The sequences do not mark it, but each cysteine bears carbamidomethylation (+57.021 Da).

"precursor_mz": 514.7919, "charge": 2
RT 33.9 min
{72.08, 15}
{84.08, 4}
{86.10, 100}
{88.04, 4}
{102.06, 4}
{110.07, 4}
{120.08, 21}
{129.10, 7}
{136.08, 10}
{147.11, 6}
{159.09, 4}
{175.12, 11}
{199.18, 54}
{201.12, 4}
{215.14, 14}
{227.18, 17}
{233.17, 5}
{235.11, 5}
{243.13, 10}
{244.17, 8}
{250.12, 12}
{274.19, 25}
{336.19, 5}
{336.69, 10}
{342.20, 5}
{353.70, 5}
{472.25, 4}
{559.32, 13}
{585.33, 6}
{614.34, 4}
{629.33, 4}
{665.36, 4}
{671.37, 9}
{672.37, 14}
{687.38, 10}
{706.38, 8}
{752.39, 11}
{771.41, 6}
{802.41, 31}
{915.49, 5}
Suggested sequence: LLDQGLDVR (near certain)
Modifications: none
Elemental formula: C44H77N13O15
Theoretical neutral mass: 1027.5662 Da
Error: +3.0 ppm
Explained intensity: 58%
Cleavages seen: 6 of 8
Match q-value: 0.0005
Organism: Psylliodes chrysocephalus
Residues the ladder does not order: G5-D7
Fragment ions: 72.08 [Imm-V], 86.10 [Imm-L/I], 88.04 [Imm-D], 175.12 [y1], 199.18 [a2], 227.18 [b2], 274.19 [y2], 342.20 [b3], 559.32 [y5], 687.38 [y6], 802.41 [y7], 915.49 [y8]

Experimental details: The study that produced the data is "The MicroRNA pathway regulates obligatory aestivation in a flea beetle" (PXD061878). Material from Psylliodes chrysocephalus was analysed. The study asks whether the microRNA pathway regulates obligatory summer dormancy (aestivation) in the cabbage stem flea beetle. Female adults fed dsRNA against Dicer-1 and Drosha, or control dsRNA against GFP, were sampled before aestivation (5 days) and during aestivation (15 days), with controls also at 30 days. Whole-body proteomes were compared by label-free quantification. Protease used: trypsin. Peptides were fragmented with HCD and the spectra were recorded on Q Exactive.